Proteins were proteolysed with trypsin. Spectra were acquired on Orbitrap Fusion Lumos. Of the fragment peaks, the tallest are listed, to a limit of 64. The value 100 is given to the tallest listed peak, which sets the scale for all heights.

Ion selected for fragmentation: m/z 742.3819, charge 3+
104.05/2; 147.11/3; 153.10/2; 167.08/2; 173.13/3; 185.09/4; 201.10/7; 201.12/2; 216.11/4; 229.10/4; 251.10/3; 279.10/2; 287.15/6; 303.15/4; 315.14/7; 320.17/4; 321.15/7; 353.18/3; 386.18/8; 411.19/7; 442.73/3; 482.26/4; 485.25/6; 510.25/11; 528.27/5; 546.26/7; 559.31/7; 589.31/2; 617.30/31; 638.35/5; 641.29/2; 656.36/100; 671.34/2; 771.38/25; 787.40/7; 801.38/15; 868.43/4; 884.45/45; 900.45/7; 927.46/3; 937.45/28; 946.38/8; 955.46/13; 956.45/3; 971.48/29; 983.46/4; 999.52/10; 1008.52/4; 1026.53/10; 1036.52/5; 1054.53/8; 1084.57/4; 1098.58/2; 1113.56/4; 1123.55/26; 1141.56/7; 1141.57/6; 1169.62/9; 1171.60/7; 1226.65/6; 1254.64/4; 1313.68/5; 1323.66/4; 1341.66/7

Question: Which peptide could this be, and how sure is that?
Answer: YRPEAPGPSVSLSPMPPSEVK (confidence 0.99)

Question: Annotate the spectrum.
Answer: y6 656.36 | y8 884.45 | b5 617.30 | y9 971.48 | b9-H2O 937.45 | b11-H2O 1123.55 | b7 771.38 | b9 955.46 | int(PPSEV) 510.25 | b10 1054.53 | y7 787.40 | b4 546.26 | int(PPSE) 411.19 | y11 1171.60 | y5 559.31 | b11 1141.56 | int(PM-CO) 201.10 | a12 1226.65 | y6-H2O 638.35 | b10-H2O 1036.52 | b2-NH3 303.15 | y10 1084.57 | b2 320.17 | int(PM) 229.10 | int(PS) 185.09 | b13-H2O 1323.66 | b12 1254.64 | b8 868.43 | a11 1113.56 | y8++ 442.73 | int(SL-CO) 173.13 | y1 147.11 | int(SL) 201.12 | immonium M 104.05 | b13++ 671.34 | int(PS-H2O) 167.08 | a5 589.31